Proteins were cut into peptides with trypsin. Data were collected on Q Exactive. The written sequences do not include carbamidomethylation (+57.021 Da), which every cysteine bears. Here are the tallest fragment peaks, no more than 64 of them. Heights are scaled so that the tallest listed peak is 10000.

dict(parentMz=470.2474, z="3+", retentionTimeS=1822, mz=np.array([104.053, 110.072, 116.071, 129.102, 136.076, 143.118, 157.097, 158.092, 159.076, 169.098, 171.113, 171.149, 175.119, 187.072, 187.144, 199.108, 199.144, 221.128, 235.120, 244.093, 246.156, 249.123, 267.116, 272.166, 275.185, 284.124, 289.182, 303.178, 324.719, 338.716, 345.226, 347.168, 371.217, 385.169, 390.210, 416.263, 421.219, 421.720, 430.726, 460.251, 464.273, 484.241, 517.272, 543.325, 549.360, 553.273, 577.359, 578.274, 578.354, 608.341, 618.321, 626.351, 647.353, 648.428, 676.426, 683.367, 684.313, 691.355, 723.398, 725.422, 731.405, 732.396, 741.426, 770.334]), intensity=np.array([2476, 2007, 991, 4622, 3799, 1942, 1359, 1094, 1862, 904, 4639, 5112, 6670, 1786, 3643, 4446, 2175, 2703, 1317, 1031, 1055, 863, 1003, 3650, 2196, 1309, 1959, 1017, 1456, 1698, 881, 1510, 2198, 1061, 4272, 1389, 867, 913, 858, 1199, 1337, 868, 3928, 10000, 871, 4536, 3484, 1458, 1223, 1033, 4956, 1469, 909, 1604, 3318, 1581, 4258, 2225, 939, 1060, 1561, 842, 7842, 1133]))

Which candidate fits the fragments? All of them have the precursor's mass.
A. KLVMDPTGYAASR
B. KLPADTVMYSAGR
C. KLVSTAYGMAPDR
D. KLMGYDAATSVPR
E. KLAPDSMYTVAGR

Select B (KLPADTVMYSAGR).

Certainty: 0.99
Assigned peaks: [(175.12, "y1 +R"), (303.18, "y3 +AG"), (390.21, "y4 +S"), (553.27, "y5 +Y"), (684.31, "y6 +M"), (626.35, "b6"), (725.42, "b7 +V"), (158.09, "y1-NH3"), (608.34, "b6-H2O"), (284.12, "int(PAD)"), (385.17, "int(PADT)"), (484.24, "int(PADTV)"), (104.05, "Imm-M"), (136.08, "Imm-Y")]